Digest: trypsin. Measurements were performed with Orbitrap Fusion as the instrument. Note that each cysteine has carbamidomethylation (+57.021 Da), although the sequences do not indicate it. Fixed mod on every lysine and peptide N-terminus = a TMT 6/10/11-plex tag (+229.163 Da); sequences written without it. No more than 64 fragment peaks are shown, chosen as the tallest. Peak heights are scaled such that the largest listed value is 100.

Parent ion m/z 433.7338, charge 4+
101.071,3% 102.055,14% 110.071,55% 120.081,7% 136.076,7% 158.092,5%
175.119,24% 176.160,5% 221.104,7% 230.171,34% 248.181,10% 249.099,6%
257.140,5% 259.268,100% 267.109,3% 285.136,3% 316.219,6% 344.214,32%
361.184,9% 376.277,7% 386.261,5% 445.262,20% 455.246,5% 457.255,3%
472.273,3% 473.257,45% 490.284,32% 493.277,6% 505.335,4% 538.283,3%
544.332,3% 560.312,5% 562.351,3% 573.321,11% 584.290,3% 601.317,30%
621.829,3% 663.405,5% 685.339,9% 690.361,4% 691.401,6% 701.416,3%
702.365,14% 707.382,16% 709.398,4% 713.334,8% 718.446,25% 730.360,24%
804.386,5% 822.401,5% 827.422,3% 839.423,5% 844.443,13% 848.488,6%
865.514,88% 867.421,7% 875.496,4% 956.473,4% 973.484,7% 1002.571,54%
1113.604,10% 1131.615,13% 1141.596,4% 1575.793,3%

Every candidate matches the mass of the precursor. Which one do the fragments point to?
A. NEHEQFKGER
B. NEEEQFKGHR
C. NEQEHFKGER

C. Looking at matched b and y ions, we get 7 for A, 3 for B and 11 for C.

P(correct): 99%
Labelled peaks: imm. Q 101.07; imm. E 102.06; imm. H 110.07; imm. F 120.08; y1-NH3 158.09; y1 175.12; intact tag 230.17; internal EH-H2O 249.10; internal HF-CO 257.14; internal EH 267.11; internal HF 285.14; a1 316.22; b1 344.21; y3 361.18; a2 445.26; b2-H2O 455.25; b2 473.26; y6-NH3²⁺ 493.28; internal FK 505.34; internal KGE 544.33; a3 573.32; b3-NH3 584.29; b3 601.32; y8-NH3²⁺ 621.83; internal FKGE 691.40; y4-NH3 701.42; a4 702.37; b4-NH3 713.33; y4 718.45; b4 730.36; a5 839.42; y5-NH3 848.49; y5 865.51; b5 867.42; y6 1002.57; y7-H2O 1113.60; y7 1131.62